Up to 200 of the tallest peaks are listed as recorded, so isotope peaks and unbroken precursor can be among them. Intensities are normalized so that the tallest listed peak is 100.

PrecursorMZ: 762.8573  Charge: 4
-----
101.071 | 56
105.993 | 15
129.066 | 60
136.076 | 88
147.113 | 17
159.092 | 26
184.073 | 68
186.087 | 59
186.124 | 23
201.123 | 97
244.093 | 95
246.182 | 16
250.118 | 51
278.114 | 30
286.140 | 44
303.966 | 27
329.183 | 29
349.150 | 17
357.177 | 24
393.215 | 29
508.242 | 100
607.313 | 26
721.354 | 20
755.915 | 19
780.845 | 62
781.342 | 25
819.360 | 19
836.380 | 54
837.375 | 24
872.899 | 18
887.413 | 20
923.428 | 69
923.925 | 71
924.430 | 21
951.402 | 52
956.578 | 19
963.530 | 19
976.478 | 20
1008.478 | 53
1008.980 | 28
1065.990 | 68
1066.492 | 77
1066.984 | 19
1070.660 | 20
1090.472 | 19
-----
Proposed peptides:
#1 GADINYANVDGLTALHQAC(+57.02)IDDNVDM(+15.99)VK: secure
Mods: carbamidomethylation on C19 and oxidation on M26
Molecular formula: C127H202N36O47S2
Bonds covered: 18 of 27
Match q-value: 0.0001
From protein: Protein phosphatase 1 regulatory subunit 12A (Ppp1r12a, Q9DBR7)
Position in protein: 63-90
Organism: Mus musculus
Precursor neutral mass: 3047.400 Da
Residues the ladder does not order: G1-A2, N5-N8, A14-L15, H16-I20
Explained peaks:
* 101.07 = a2
* 129.07 = b2
* 136.08 = imm(Y)
* 147.11 = y1
* 186.09 = int AN
* 244.09 = b3
* 246.18 = y2
* 250.12 = int NY-CO
* 278.11 = int NY
* 286.14 = int DGL
* 329.18 = a4
* 349.15 = int NYA
* 357.18 = b4
* 393.22 = y3
* 508.24 = y4
* 607.31 = y5
* 721.35 = y6
* 780.85 = y13++
* 781.34 = y13++ isotope
* 819.36 = b8
* 836.38 = y7
* 872.90 = y15++
* 887.41 = y8-CH4SO
* 923.43 = y16++
* 923.93 = y16++ isotope
* 924.43 = y16++ 2nd isotope
* 951.40 = y8
* 976.48 = y18-CH4SO++
* 1008.48 = y18++
* 1008.98 = y18++ isotope
* 1065.99 = y19++
* 1066.49 = y19++ isotope
* 1066.98 = y19++ 2nd isotope
* 1090.47 = b11

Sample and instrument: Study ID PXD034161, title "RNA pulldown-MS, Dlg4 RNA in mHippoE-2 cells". Organism: Mus musculus. Sample conditions: strain: mHippoE-2; material: hippocampal cell line lysate; extract: RNA pulldown, streptavidin-agarose, biotin elution. Proteins were subjected to digestion with trypsin. MS used: Q Exactive HF.